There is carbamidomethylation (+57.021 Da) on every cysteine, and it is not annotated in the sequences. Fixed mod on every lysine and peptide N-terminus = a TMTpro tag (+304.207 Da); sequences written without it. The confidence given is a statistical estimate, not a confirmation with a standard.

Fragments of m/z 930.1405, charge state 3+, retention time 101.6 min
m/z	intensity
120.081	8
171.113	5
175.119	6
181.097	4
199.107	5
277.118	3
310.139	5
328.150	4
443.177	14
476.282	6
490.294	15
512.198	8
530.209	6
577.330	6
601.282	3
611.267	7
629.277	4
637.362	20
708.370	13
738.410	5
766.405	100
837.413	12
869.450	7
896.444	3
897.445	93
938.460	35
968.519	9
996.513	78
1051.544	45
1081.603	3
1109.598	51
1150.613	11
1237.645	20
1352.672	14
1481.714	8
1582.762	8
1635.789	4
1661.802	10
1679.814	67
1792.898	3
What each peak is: 120.081 imm. F; 171.113 internal PT-CO; 175.119 y(1); 181.097 internal PT-H2O; 199.107 internal PT; 277.118 internal FE; 310.139 internal PTE-H2O; 328.150 internal PTE; 443.177 internal PTED; 476.282 y(4); 490.294 b(2); 530.209 internal PTEDS; 577.330 y(5); 629.277 internal PTEDSV; 637.362 b(3); 708.370 y(6); 738.410 a(4); 766.405 b(4); 837.413 y(7); 869.450 a(5); 897.445 b(5); 938.460 y(8); 968.519 a(6); 996.513 b(6); 1051.544 y(9); 1081.603 a(7); 1109.598 b(7); 1150.613 y(10); 1237.645 y(11); 1352.672 y(12); 1481.714 y(13); 1582.762 y(14); 1661.802 y(15)-H2O; 1679.814 y(15); 1792.898 y(16)
Top candidate: GQFEMVIPTEDSVITEMTSTLR (prob. 99%)
Mods: only the fixed ones
Share of listed intensity explained: 96%
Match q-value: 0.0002
Organism: Rattus norvegicus
Observed mass: 2787.400 Da
Order not fixed by the main ion series: G1-Q2, S19-L21

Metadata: Organism of origin: Rattus norvegicus. Experimental condition: material: hippocampus; time: aged (70 weeks old at start); tmt mix: ethanol gavage and water gavage rats; fraction: 23. The protease used was trypsin. Instrument | Q Exactive HF.